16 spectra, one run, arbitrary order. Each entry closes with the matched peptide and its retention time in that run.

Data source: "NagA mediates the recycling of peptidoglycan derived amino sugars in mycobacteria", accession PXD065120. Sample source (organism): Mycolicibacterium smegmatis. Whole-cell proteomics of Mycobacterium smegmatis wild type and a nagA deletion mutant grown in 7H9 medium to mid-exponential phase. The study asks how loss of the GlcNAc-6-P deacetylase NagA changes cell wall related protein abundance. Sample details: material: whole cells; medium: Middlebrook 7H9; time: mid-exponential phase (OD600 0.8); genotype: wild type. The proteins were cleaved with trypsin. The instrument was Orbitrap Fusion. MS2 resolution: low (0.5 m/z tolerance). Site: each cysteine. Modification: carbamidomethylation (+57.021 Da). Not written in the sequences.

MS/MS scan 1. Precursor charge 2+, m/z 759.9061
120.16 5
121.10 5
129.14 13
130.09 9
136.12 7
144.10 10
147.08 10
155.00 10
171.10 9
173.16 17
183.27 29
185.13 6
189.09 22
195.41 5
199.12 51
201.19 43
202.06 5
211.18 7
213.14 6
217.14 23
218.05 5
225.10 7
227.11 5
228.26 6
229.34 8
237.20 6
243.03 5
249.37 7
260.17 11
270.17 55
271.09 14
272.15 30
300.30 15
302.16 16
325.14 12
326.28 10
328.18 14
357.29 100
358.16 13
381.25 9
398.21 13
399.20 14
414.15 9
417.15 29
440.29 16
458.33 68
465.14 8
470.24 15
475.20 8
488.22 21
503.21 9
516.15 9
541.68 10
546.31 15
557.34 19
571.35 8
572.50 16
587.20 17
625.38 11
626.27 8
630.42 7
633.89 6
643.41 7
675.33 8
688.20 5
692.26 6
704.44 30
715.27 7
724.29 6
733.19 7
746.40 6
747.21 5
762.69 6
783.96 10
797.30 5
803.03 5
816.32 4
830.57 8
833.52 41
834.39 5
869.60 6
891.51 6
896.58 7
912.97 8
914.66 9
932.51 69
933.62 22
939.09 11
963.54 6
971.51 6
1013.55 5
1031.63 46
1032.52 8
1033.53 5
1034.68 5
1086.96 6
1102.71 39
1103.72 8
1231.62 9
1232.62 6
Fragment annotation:
y1 147.08
y3 357.29
y4 458.33
y5 557.34
y6 704.44
y7 833.52
y8 932.51
y9 1031.63
y10 1102.71
y11 1231.62
b2 217.14
b4 417.15
b5 488.22
b6 587.20
y1-H2O 129.14
y4-H2O 440.29
y9-H2O 1013.55
b2-H2O 199.12
b3-H2O 270.17
b4-H2O 399.20
b5-H2O 470.24
b8-H2O 797.30
a2 189.09
y2 or a3 260.17
immonium F 120.16
y3 isotope 358.16
y7 isotope 834.39
y8 isotope 933.62
y9 isotope 1032.52
y10 isotope 1103.72
y11 isotope 1232.62
Putative IDs:
1. DTAEAVVEFVTPIK, 0.99
Retention time: 97.4 min

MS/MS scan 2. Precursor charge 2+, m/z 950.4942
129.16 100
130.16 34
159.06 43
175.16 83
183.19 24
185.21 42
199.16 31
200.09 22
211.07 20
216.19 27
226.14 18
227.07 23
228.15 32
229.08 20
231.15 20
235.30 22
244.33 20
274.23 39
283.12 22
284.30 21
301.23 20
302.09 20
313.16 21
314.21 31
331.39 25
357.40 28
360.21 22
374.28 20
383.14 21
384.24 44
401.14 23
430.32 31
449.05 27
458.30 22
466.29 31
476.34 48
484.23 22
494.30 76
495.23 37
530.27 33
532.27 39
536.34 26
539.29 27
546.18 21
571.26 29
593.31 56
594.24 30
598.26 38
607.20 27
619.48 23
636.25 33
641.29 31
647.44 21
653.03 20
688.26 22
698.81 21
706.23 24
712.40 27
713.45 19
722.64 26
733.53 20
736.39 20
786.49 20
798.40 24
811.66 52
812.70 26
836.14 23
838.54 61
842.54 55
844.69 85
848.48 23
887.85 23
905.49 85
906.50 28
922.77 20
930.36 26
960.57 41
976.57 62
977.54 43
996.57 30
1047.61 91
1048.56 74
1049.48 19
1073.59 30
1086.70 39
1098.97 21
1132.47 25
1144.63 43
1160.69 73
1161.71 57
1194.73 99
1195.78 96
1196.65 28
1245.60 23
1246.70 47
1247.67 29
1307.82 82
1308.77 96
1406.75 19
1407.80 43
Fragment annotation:
y2 274.23
y8 848.48
y9 905.49
y10 976.57
y11 1047.61
y12 1160.69
y13 1307.82
y14 1406.75
b4 494.30
b5 593.31
b2-H2O 185.21
b3-H2O 313.16
b3-NH3 314.21
b4-H2O 476.34
a4 466.29
a6 712.40
y1 or a2 175.16
y10 isotope 977.54
y11 isotope 1048.56
y12 isotope 1161.71
Putative IDs:
1. SDKYVFIAAGSAVTSEVR, 0.99
Retention time: 63.3 min

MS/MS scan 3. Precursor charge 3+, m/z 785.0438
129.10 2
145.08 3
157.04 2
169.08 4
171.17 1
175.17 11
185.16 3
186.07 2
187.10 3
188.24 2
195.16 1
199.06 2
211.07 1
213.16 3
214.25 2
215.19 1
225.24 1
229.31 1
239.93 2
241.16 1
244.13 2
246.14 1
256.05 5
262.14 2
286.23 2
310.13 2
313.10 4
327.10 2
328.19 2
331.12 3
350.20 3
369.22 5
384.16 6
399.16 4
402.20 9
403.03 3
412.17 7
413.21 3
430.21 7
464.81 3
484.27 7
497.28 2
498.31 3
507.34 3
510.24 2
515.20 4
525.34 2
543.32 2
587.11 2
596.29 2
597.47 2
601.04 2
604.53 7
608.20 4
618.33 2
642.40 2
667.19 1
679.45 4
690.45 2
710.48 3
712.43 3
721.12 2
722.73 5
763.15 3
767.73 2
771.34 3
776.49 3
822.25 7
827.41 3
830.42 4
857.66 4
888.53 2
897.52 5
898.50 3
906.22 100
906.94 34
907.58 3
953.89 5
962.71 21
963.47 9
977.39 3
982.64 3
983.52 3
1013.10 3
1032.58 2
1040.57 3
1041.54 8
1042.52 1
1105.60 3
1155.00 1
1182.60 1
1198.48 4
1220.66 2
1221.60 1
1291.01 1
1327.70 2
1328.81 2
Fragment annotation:
y1 175.17
y4 484.27
y6 776.49
y15^2 857.66
y16^2 906.22
y17^2 962.71
y19^2 1040.57
b2 145.08
b4 331.12
b5 430.21
b6 543.32
y5-NH3 596.29
b5-H2O 412.17
b6-H2O 525.34
a5 402.20
b5-H2O isotope 413.21
Putative IDs:
1. GSEGVIPAAEQVPGERYEHGDR, 0.99
Retention time: 37.6 min

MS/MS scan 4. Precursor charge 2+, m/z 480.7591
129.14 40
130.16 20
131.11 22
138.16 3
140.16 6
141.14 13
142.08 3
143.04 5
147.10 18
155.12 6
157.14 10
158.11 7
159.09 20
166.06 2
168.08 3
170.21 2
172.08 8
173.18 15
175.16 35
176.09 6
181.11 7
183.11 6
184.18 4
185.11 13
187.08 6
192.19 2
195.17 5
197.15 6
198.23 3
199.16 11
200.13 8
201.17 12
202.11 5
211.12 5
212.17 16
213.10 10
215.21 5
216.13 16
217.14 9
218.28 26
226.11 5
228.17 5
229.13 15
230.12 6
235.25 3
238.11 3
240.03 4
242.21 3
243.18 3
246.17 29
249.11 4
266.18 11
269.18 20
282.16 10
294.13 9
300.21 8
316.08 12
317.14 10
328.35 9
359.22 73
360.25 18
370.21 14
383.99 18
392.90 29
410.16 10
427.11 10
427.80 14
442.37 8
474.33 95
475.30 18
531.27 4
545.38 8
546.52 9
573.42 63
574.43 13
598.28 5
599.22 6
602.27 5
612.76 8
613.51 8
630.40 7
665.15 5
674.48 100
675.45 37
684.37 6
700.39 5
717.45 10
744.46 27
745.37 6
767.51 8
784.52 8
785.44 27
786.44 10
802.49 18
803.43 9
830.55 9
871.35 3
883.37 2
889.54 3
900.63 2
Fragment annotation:
y1 175.16
y2 246.17
y3 359.22
y4 474.33
y5 573.42
y6 674.48
y7 802.49
y8 889.54
b2 159.09
b6 602.27
y1-H2O 157.14
y2-H2O 228.17
y7-H2O 784.52
y7-NH3 785.44
b2-H2O 141.14
b3-H2O 269.18
b4-H2O 370.21
a2 131.11
y3 isotope 360.25
y4 isotope 475.30
y5 isotope 574.43
y6 isotope 675.45
y7 isotope 803.43
Putative IDs:
1. ASQTVDIAR, 0.99
Retention time: 24.8 min

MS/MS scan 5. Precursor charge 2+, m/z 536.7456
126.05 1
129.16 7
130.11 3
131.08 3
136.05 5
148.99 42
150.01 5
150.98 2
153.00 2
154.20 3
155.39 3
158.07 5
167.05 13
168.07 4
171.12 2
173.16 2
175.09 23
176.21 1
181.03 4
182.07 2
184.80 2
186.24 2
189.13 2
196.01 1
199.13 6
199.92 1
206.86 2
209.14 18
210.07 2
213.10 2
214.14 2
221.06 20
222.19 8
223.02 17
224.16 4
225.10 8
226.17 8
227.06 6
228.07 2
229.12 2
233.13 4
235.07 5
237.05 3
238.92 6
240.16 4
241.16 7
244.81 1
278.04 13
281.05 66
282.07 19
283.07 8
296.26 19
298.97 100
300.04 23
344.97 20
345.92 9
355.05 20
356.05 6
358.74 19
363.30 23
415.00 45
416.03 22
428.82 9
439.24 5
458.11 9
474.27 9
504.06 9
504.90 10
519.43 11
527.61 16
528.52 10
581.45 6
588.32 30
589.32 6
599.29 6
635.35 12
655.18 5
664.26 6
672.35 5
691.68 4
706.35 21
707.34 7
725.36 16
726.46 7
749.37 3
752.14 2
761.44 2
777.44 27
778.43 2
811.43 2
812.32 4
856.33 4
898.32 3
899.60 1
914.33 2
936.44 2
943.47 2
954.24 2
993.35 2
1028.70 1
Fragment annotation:
y1 175.09
y4 474.27
y5 588.32
y6 725.36
y6^2 363.30
y7 856.33
y7^2 428.82
b5 599.29
b8 898.32
y1-NH3 158.07
b2-H2O 199.13
precursor-H2O^2 527.61
y5 isotope 589.32
y6 isotope 726.46
Putative IDs:
1. ESMHNAVER, 0.99
Retention time: 19.8 min

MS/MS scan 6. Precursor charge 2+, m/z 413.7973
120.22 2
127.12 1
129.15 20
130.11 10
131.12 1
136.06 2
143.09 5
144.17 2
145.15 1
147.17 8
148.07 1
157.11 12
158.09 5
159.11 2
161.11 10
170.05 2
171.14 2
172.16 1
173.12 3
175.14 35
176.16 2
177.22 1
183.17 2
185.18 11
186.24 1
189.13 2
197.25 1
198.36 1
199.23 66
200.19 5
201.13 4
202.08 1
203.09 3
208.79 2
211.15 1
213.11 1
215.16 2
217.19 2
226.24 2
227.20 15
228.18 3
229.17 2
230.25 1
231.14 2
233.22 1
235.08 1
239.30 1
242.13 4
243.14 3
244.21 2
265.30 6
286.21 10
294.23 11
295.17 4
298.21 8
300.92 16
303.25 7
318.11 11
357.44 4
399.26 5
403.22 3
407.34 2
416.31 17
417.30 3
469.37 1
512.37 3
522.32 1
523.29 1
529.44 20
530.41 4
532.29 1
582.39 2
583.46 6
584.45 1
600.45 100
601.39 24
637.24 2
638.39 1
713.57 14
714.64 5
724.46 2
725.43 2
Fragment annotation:
y1 175.14
y2 303.25
y3 416.31
y4 529.44
y4^2 265.30
y5 600.45
y5^2 300.92
y6 713.57
b2 227.20
b3 298.21
y1-H2O 157.11
y2-NH3 286.21
y3-NH3 399.26
y4-NH3 512.37
y5-NH3 583.46
a2 199.23
y3 isotope 417.30
y4 isotope 530.41
y5-NH3 isotope 584.45
y5 isotope 601.39
y6 isotope 714.64
Putative IDs:
1. LIALIKR, 0.95
Retention time: 33.1 min

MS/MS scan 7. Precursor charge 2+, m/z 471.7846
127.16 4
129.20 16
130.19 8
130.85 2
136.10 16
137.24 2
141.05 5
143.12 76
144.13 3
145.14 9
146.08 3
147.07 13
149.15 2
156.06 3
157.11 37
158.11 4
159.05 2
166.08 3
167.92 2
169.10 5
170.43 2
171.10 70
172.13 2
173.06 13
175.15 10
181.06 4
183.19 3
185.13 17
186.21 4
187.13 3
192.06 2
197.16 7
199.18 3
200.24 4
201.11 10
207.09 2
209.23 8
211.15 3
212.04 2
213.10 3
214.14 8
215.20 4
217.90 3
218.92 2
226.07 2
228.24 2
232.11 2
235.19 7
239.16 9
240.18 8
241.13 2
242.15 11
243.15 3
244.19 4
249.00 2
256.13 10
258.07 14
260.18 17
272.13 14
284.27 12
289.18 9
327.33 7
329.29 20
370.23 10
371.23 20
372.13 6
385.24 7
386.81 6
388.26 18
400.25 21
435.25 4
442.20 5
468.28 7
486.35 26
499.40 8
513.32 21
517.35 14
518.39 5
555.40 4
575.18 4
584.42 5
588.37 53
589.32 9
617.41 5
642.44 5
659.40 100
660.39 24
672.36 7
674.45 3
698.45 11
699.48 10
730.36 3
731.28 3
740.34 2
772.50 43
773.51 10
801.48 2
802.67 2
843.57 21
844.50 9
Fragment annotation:
y1 147.07
y2 260.18
y3 388.26
y4 517.35
y5 588.37
y6 659.40
y7 772.50
y8 843.57
b2 171.10
b3 284.27
b6 555.40
y1-H2O 129.20
y2-H2O 242.15
y3-H2O 370.23
y3-NH3 371.23
y4-H2O 499.40
a2 143.12
a3 256.13
y3-NH3 isotope 372.13
y4 isotope 518.39
y5 isotope 589.32
y6 isotope 660.39
y7 isotope 773.51
y8 isotope 844.50
Putative IDs:
1. VAIAAEQLK, 0.99
Retention time: 33.7 min

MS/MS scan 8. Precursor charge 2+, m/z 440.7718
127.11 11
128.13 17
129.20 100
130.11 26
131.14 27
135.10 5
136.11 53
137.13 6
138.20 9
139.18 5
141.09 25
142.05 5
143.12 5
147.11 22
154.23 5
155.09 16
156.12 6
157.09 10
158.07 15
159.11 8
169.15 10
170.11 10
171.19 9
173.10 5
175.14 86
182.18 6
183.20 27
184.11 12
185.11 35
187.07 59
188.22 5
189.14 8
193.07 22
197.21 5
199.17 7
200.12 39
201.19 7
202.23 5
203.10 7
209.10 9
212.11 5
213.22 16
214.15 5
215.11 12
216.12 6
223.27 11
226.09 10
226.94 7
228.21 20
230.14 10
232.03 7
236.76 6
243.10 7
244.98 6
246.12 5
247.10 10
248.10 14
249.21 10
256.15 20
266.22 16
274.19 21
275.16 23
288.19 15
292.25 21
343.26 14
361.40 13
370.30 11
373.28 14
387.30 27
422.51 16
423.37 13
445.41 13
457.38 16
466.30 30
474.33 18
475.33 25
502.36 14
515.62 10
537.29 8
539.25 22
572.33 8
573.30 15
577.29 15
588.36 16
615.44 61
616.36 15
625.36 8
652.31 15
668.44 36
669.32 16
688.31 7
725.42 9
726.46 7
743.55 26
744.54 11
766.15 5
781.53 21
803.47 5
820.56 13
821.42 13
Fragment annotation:
y1 175.14
y2 288.19
y3 387.30
y4 502.36
y5 615.44
y6 743.55
b2 266.22
y3-NH3 370.30
b2-H2O 248.10
b3-H2O 361.40
b6-H2O 688.31
y5 isotope 616.36
y6 isotope 744.54
Putative IDs:
1. HKIDVLR, 0.99
Retention time: 22.3 min

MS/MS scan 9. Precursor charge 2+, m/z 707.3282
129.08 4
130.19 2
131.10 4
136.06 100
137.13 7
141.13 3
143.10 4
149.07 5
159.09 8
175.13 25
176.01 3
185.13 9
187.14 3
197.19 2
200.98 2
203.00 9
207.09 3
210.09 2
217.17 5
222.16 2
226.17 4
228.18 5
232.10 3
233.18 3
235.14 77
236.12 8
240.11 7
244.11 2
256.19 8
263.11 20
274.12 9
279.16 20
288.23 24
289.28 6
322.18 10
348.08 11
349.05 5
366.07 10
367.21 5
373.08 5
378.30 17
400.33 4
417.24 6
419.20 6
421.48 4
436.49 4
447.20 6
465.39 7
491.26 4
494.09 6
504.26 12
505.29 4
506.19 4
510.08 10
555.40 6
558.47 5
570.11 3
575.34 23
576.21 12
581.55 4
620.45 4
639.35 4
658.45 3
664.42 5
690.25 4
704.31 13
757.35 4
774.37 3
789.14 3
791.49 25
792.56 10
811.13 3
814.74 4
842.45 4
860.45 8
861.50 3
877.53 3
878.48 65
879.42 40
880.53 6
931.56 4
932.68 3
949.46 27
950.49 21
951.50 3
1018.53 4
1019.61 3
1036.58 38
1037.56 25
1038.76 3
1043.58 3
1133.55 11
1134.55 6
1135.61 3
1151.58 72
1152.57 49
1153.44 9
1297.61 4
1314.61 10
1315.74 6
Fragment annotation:
y1 175.13
y2 288.23
y3 417.24
y4 504.26
y5 575.34
y6 704.31
y7 791.49
y8 878.48
y9 949.46
y10 1036.58
y11 1151.58
y12 1314.61
b2 263.11
b3 378.30
y3-NH3 400.33
y7-NH3 774.37
y8-H2O 860.45
y9-H2O 931.56
y10-H2O 1018.53
y11-H2O 1133.55
y12-NH3 1297.61
b4-H2O 447.20
a2 235.14
immonium Y 136.06
y4 isotope 505.29
y7 isotope 792.56
y8 isotope 879.42
y9 isotope 950.49
y10-H2O isotope 1019.61
y10 isotope 1037.56
y11 isotope 1152.57
y12 isotope 1315.74
Putative IDs:
1. VYDSASSEASELR, 0.99
Retention time: 32.3 min

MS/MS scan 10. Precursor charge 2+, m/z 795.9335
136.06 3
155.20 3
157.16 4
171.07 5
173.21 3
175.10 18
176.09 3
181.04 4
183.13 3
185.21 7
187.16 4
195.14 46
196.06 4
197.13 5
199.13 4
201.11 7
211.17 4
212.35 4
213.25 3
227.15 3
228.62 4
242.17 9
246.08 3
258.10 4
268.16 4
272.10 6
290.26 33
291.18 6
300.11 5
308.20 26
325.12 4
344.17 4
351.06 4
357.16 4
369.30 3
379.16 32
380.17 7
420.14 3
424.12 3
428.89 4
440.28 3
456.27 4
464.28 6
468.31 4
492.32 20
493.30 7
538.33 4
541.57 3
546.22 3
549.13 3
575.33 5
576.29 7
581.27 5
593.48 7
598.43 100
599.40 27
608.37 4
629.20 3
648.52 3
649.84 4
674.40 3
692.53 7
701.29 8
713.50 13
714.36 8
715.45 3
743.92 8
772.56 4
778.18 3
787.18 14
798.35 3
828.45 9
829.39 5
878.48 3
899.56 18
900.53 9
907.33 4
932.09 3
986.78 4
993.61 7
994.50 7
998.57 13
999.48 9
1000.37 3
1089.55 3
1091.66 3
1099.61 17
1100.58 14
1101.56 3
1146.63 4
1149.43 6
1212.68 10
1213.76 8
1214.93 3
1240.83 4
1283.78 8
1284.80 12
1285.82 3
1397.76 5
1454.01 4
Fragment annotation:
y1 175.10
y6 598.43
y7 713.50
y8 828.45
y9 899.56
y10 998.57
y11 1099.61
y12 1212.68
y13 1283.78
b2 195.14
b3 308.20
b4 379.16
b5 492.32
b7 692.53
b9 878.48
b10 993.61
y1-H2O 157.16
b3-H2O 290.26
b6-H2O 575.33
b7-H2O 674.40
a5 464.28
precursor-H2O^2 787.18
b4 isotope 380.17
b5 isotope 493.30
y6 isotope 599.40
y8 isotope 829.39
y9 isotope 900.53
y10 isotope 999.48
y11 isotope 1100.58
y12 isotope 1213.76
Putative IDs:
1. HGLALTVADDPLAAAR, 0.99
Retention time: 62.3 min

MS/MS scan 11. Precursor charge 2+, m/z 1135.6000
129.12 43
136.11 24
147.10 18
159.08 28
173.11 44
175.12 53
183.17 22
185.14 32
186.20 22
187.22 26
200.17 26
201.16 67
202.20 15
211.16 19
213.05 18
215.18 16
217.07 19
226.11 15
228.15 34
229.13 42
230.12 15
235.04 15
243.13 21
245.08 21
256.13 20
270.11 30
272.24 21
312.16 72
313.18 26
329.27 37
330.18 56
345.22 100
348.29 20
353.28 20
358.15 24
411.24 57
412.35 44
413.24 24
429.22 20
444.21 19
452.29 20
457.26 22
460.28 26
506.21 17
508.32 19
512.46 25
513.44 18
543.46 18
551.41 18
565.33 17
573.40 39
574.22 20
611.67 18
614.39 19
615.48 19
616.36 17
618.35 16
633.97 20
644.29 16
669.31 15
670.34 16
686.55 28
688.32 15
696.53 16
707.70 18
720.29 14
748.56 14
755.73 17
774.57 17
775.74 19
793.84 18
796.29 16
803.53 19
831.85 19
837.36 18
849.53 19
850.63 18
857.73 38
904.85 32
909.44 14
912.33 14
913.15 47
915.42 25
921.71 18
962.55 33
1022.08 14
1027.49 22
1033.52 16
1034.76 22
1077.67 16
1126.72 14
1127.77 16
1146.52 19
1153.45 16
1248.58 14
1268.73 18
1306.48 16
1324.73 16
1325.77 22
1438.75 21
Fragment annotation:
y1 175.12
y3 345.22
y4 460.28
y5 573.40
y6 686.55
y7 849.53
y8 962.55
y9 1033.52
y12 1324.73
y14 1438.75
y16^2 857.73
y17^2 921.71
b2 229.13
b3 330.18
b4 429.22
b2-H2O 211.16
b3-H2O 312.16
b4-H2O 411.24
a2 201.16
precursor-H2O^2 1126.72
immonium Y 136.11
Putative IDs:
1. DITVQFQGGGPHALYLLDGLR, 0.99
Retention time: 101.5 min

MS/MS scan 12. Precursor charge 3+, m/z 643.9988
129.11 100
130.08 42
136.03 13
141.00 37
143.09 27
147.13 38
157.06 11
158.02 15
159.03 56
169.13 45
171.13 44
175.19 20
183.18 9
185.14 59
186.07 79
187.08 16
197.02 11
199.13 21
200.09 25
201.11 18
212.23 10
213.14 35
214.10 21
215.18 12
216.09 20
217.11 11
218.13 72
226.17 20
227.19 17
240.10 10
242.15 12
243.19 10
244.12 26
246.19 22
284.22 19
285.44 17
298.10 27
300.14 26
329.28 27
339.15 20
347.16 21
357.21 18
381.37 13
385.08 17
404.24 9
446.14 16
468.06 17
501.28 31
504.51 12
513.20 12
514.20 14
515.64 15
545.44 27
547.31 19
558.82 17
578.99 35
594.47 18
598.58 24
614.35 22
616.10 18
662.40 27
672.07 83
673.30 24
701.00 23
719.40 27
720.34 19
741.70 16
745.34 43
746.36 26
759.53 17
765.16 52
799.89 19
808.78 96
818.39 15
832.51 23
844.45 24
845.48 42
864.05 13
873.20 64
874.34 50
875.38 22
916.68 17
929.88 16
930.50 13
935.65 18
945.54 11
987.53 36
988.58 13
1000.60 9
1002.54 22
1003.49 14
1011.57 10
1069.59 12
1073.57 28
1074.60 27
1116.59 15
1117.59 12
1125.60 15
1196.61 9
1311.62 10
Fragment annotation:
y1 147.13
y2 218.13
y3 347.16
y4 446.14
y5 547.31
y6 662.40
y9 1000.60
y9^2 501.28
y10^2 578.99
y11^2 672.07
y12^2 765.16
y13^2 808.78
y14^2 873.20
y15^2 929.88
b2 186.07
b7 930.50
b8^2 514.20
y1-H2O 129.11
y2-H2O 200.09
b3-NH3 298.10
b4-NH3 385.08
a2 or b3^2 158.02
immonium W 159.03
Putative IDs:
1. ANESWWRPLKDTVEAK, 0.99
Retention time: 52.6 min

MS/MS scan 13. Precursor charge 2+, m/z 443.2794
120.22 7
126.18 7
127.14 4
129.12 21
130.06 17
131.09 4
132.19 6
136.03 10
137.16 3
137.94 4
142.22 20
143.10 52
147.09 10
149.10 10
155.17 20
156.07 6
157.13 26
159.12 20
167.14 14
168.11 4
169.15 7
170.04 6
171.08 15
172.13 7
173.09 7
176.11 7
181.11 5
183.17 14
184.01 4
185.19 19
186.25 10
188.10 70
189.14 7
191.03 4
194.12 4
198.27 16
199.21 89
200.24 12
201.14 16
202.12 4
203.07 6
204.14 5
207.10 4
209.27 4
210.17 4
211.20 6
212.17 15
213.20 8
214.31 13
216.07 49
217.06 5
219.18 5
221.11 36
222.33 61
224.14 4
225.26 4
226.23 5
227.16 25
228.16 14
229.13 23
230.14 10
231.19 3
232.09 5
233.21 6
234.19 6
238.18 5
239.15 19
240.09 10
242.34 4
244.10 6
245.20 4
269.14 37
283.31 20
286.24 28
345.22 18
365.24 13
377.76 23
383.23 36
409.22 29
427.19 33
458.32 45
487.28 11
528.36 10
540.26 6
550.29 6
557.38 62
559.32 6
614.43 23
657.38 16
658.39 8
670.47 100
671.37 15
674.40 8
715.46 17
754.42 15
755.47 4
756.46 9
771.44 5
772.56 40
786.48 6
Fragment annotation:
y3 345.22
y4 458.32
y5 557.38
y6 614.43
y7 715.46
y8 772.56
b2 171.08
y1-H2O 157.13
a2 143.10
a3 244.10
Putative IDs:
1. LGTGVLAVR, 0.98
Retention time: 41.7 min

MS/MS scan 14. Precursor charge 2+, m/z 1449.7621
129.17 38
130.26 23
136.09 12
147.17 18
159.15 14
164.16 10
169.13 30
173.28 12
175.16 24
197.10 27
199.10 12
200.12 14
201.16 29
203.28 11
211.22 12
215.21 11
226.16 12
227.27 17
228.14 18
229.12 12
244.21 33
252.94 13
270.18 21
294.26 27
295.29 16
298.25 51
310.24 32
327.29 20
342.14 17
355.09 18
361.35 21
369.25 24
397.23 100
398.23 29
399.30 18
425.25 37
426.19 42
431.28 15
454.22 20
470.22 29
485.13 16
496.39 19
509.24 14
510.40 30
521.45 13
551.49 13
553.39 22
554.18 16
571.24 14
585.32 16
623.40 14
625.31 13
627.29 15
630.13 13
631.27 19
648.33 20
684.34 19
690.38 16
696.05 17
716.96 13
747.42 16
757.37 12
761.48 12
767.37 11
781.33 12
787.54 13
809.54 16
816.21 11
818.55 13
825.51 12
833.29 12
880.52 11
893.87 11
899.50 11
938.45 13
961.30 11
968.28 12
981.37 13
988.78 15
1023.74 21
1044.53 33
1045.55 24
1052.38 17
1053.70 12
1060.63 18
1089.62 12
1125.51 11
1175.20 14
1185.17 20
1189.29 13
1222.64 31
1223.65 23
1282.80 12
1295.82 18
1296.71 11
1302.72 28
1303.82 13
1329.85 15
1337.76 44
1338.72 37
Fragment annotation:
y1 147.17
y3 361.35
y6 690.38
y7 761.48
y8 818.55
y10 1044.53
y13 1337.76
b2 201.16
b3 298.25
b4 397.23
b5 510.40
b6 625.31
b12 1222.64
y1-H2O 129.17
b11-H2O 1089.62
b13-NH3 1302.72
a3 270.18
a4 369.25
b4 isotope 398.23
y10 isotope 1045.55
b12 isotope 1223.65
b13-NH3 isotope 1303.82
y13 isotope 1338.72
Putative IDs:
1. (+42.01)-SAPVIDKPEAGDPELPPVPEGAVMVTLK, 0.99
Retention time: 102.5 min

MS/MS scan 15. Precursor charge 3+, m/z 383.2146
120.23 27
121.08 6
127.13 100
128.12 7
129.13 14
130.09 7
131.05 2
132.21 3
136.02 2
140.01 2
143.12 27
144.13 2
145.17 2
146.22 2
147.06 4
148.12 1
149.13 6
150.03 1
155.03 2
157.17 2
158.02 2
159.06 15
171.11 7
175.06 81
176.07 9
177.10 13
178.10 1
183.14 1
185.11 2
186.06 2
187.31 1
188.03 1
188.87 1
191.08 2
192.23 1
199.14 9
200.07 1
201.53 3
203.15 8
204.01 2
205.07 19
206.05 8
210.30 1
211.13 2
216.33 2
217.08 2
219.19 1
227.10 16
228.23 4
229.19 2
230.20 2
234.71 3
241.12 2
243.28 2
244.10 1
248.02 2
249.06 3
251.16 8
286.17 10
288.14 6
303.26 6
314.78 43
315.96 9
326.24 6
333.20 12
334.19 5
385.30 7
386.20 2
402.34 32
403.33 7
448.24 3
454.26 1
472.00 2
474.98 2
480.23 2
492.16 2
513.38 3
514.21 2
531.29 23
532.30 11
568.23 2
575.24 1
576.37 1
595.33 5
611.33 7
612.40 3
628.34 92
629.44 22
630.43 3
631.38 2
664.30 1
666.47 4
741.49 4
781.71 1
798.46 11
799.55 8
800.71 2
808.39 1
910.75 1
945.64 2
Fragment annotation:
y1 175.06
y2 303.26
y3 402.34
y4 531.29
y5 628.34
y5^2 314.78
y6 741.49
y7 798.46
b2 203.15
y1-H2O 157.17
y1-NH3 158.02
y2-NH3 286.17
y4-H2O 513.38
y5-NH3 611.33
b2-H2O 185.11
immonium F 120.23
y3 isotope 403.33
y5-NH3 isotope 612.40
y5 isotope 629.44
Putative IDs:
1. AMFGLPEVKR, 0.99
Retention time: 49.5 min

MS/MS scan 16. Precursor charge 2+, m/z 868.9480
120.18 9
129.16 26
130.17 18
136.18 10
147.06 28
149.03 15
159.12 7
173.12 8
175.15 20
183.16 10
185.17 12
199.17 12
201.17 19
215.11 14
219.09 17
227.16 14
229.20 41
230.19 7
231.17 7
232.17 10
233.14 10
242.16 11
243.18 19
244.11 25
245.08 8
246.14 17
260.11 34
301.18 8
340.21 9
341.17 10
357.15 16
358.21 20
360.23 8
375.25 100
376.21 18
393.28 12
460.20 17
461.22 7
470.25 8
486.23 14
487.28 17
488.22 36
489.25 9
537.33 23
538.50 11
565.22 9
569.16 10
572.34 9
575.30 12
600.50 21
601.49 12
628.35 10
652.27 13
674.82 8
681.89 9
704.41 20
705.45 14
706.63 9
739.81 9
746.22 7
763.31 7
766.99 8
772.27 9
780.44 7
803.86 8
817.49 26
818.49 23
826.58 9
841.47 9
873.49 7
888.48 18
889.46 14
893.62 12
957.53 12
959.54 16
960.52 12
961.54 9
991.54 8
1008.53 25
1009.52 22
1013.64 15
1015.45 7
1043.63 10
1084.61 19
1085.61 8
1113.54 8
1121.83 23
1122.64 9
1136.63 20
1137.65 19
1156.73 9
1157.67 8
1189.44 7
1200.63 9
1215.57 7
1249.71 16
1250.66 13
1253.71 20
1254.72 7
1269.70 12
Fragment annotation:
y1 147.06
y2 246.14
y3 393.28
y5 537.33
y6 652.27
y7 780.44
y8 893.62
y9 1008.53
y10 1136.63
y11 1249.71
y12^2 681.89
b2 260.11
b4 488.22
b8 957.53
b9 1085.61
b10 1200.63
y1-H2O 129.16
y2-NH3 229.20
y7-NH3 763.31
y9-NH3 991.54
b2-H2O 242.16
b2-NH3 243.18
b3-H2O 357.15
b3-NH3 358.21
b4-H2O 470.25
a2 232.17
a4 460.20
b3 or y3-H2O 375.25
immonium F 120.18
b4 isotope 489.25
y5 isotope 538.50
y11 isotope 1250.66
Putative IDs:
1. MQDILKDIQDGSFVK, 0.99
Retention time: 82.5 min